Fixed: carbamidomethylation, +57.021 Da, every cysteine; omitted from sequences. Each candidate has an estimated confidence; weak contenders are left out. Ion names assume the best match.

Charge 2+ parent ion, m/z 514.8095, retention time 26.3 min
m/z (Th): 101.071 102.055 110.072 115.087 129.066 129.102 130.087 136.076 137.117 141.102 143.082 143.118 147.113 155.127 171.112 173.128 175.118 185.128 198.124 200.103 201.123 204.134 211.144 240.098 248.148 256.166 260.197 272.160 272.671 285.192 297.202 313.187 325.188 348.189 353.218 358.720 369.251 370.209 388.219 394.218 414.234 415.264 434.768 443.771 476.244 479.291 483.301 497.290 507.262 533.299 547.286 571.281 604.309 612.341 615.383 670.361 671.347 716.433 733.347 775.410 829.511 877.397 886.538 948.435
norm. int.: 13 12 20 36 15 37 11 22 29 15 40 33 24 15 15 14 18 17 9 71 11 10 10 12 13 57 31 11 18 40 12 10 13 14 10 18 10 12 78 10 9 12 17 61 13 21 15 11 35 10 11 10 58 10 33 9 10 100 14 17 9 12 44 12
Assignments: y1 +K at 147.113, y2 +G at 204.134, y4 +PS at 388.219, y6 +VK at 615.383, y7 +T at 716.433, y7++ at 358.720, y8 +L at 829.511, y8++ at 415.264, y9 +G at 886.538, y9++ at 443.771, y10++ +A at 479.291, b2 +AA at 143.082, b3 +G at 200.103, b4 +L at 313.187, b5 +T at 414.234, y1-H2O at 129.102, y1-NH3 at 130.087, y4-H2O at 370.209, y9-H2O++ at 434.768, a2 at 115.087, a4 at 285.192, internal AG-CO at 101.071, internal AG at 129.066, internal GL-CO at 143.118, internal GL at 171.112, internal TV-CO at 173.128, internal TV at 201.123, internal GLT at 272.160
Rank 1: AAGLTVKPSGK
Match confidence: near certain, 99%
PTMs: none
Elemental formula: C45H81N13O14
Matched intensity: 57%
Protein: Melanophilin (MLPH, Q9BV36)
Residues the ladder does not order: V6-K7, P8-S9

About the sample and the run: The sample derives from Homo sapiens. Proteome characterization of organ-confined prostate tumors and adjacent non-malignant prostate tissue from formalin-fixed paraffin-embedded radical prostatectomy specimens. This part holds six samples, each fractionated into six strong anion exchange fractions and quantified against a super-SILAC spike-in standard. Recorded for this sample: material: prostate tissue, FFPE radical prostatectomy; extract: whole cell protein extract, FASP digest; method: super-SILAC spike-in, SAX fractionation, Q Exactive. The digestion used trypsin. Fragmentation was done with HCD.